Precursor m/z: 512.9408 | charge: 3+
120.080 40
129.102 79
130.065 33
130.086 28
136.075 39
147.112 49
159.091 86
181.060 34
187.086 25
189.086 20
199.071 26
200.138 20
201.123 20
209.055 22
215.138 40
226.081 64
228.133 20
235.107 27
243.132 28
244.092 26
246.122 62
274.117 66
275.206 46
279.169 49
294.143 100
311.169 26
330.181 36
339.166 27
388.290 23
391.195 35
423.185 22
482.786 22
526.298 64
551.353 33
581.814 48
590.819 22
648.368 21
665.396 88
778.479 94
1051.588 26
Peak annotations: 147.112 y1 +K, 275.206 y2 +K, 388.290 y3 +L, 551.353 y4 +Y, 665.396 y5 +N, 778.479 y6 +L, 482.786 y7(2+) +W, 1051.588 y8 +S, 526.298 y8(2+), 590.819 y9(2+) +E, 244.092 b2 +EN, 129.102 y1-H2O, 130.086 y1-NH3, 648.368 y5-NH3, 581.814 y9-H2O(2+), 226.081 b2-H2O, 339.166 b3-H2O, 200.138 NL-CO internal, 215.138 LE-CO internal, 228.133 NL internal, 243.132 LE internal, 246.122 SW-CO internal, 274.117 SW internal, 391.195 LNY internal, 136.075 immonium Y, 159.091 immonium W
Sequence: ENLESWLNYLKK
Confidence: firm, 99%
Modifications: none; Chemical formula: C71H109N17O21; Theoretical neutral mass: 1535.7984 Da; Precursor error: +1.4 ppm; Cleavages seen: 10 of 11; Organism: Homo sapiens; Measured neutral mass: 1535.801 Da; Order not fixed by the main ion series: E1-N2

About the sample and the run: Organisms in this study: Homo sapiens and Mus musculus. The sample was digested using trypsin. The mass spectrometer was Q Exactive.